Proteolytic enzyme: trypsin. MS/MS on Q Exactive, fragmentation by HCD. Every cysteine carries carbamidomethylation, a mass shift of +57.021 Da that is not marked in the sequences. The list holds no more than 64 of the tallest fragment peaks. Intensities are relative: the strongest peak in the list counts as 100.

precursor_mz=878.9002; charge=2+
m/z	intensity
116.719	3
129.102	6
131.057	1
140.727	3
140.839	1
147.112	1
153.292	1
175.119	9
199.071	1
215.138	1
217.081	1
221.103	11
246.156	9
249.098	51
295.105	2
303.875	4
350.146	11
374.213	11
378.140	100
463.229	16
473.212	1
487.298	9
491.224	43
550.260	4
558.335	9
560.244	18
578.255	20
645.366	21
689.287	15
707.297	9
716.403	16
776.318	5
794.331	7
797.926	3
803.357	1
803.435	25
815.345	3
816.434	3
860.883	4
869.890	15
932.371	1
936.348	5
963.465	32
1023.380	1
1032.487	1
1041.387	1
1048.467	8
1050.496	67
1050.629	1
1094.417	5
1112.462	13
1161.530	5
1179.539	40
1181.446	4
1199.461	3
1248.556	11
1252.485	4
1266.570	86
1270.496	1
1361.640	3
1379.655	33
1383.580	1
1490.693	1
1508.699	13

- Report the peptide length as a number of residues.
  Length: 16 residues.

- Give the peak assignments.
  175.119 is y1 +R; 246.156 is y2 +A; 374.213 is y3 +Q; 487.298 is y4 +L; 558.335 is y5 +A; 645.366 is y6 +S; 716.403 is y7 +A; 803.435 is y8 +S; 963.465 is y9 +C; 1050.496 is y10 +S; 1179.539 is y11 +E; 1266.570 is y12 +S; 1379.655 is y13 +L; 1508.699 is y14 +E; 249.098 is b2 +[Gln->pyro-Glu]-QH; 378.140 is b3 +E; 491.224 is b4 +L; 578.255 is b5 +S; 707.297 is b6 +E; 794.331 is b7 +S; 1041.387 is b9 +CS; 1199.461 is b11 +AS; 1270.496 is b12 +A; 1383.580 is b13 +L; 1032.487 is y10-H2O; 1161.530 is y11-H2O; 1248.556 is y12-H2O; 1361.640 is y13-H2O; 1490.693 is y14-H2O; 473.212 is b4-H2O; 560.244 is b5-H2O; 689.287 is b6-H2O; 776.318 is b7-H2O; 936.348 is b8-H2O; 1023.380 is b9-H2O; 1094.417 is b10-H2O; 1181.446 is b11-H2O; 1252.485 is b12-H2O; 221.103 is a2; 350.146 is a3; 463.229 is a4; 550.260 is a5; 869.890 is prec-H2O^2; 199.071 is internal SE-H2O; 217.081 is internal SE

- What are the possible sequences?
  [Gln->pyro-Glu]-QHELSESCSASALQAR - 0.99

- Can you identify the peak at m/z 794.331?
  The identity of the m/z 794.331 peak is b7: the first 7 residues (QHELSES), charge 1+.

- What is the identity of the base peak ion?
  At m/z 378.140: b3, corresponding to the first 3 residues (QHE), charge 1+.

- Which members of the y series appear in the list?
  y1, y2, y3, y4, y5, y6, y7, y8, y9, y10, y11, y12, y13 and y14.

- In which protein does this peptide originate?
  Vacuolar protein sorting-associated protein 37A (VPS37A, Q8NEZ2), residues 318 to 333.